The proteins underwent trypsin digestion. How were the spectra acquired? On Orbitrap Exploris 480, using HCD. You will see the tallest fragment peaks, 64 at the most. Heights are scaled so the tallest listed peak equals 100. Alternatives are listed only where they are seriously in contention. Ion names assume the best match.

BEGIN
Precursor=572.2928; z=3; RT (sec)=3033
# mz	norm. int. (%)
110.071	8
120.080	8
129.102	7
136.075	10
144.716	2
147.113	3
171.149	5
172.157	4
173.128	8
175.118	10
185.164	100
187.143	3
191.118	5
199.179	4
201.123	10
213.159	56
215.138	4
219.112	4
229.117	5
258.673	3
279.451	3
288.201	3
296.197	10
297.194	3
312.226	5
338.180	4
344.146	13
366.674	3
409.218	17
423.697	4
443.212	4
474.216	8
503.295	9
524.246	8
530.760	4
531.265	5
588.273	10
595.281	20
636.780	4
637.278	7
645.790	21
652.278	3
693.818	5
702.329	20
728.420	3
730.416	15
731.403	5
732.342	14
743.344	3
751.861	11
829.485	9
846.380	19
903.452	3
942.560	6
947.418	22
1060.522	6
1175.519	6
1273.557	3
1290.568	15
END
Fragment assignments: y1 175.12, y2 338.18, y3 409.22, y4 524.25, y5 595.28, y6 732.34, y6^2 366.67, y7 846.38, y7^2 423.70, y8 947.42, y8^2 474.22, y9 1060.52, y9^2 530.76, y10^2 588.27, y11 1290.57, y11^2 645.79, y12^2 702.33, y13^2 751.86, b2 213.16, b3 312.23, y11-NH3 1273.56, y11-H2O^2 636.78, y11-NH3^2 637.28, y12-NH3^2 693.82, y13-NH3^2 743.34, a2 185.16, int LT-CO 187.14, int ID-CO 201.12, int LT 215.14, int ID 229.12, int IDD 344.15, int VIDD 443.21, imm H 110.07, imm Y 136.08, y9^2 isotope 531.27
Ranked matches:
#1 LVVIDDLTNHADAYR 99%
Modifications: none
Intensity explained: 78%
Backbone bonds with an ion: 13 of 14
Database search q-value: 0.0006
Precursor neutral mass: 1713.857 Da
Residues the ladder does not order: L1-V2